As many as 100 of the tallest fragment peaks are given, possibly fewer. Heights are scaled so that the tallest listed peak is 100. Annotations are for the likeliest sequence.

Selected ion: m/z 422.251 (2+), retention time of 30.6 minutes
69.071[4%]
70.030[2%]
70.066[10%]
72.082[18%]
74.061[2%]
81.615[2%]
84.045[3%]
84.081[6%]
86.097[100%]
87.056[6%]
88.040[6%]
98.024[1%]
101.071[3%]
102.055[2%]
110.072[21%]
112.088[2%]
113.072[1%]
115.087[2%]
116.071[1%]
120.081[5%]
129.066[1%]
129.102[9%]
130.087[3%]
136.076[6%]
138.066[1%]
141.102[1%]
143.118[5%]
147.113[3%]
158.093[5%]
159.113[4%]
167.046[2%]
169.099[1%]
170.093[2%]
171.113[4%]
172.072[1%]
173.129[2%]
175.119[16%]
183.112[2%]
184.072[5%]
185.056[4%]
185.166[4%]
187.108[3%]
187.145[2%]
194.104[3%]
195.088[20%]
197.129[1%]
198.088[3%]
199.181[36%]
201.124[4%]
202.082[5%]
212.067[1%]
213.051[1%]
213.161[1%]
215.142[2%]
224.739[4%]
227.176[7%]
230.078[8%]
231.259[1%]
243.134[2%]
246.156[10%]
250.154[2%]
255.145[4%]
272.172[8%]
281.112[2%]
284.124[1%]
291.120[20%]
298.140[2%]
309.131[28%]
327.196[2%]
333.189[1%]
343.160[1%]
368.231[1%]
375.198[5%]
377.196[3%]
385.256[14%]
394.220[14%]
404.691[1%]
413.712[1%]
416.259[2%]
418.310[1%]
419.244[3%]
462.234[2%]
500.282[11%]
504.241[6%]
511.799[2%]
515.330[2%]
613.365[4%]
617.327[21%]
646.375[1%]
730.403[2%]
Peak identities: 86.097 -> Imm-L/I; 199.181 -> a2; 617.327 -> y5; 175.119 -> y1; 246.156 -> y2; 227.176 -> b2; 504.241 -> y4; 158.093 -> y1-NH3; 375.198 -> y3; 84.045 -> Imm-E-H2O; 112.088 -> Imm-R-NH3; 730.403 -> y6; 102.055 -> Imm-E
First choice: IILEEAR, 0.99
Mods: none
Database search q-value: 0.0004
From protein: DUF4034 domain-containing protein (OGH68_23170, A0ABY6IAP9)
Location: 157-163
Organism: Streptomyces peucetius
Stretches of unproven order: none

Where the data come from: Sampled organism(s): Streptomyces peucetius subsp. caesius. The peptides result from digestion with trypsin. Run on Q Exactive HF, fragmented with HCD.